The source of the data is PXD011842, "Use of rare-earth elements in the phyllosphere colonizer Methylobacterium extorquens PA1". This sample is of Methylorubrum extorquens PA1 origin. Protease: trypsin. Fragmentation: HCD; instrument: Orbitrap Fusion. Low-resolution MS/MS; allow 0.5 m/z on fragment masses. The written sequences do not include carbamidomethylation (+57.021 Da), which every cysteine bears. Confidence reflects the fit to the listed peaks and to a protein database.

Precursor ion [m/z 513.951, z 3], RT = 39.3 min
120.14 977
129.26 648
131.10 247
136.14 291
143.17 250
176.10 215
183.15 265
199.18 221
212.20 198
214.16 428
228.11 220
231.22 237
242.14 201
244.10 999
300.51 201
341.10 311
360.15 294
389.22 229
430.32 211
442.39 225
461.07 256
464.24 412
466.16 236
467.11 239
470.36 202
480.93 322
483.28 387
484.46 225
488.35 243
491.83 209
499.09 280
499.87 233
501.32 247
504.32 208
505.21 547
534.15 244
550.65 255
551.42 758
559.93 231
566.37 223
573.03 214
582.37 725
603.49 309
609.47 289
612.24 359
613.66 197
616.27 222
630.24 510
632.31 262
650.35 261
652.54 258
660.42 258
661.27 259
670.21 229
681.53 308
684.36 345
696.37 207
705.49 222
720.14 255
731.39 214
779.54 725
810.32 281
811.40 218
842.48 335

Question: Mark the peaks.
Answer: a2 = 214.16, b2 or b4++ = 242.14, y2 = 244.10, b6++ or y3-H2O = 341.10, y4 or y8++ = 430.32, b4 = 483.28, y5 = 501.32, b5 = 582.37, y6 = 616.27, b6 = 681.53, y7 = 731.39

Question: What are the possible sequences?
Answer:
1. KLQLVVQDDAADPK - almost certain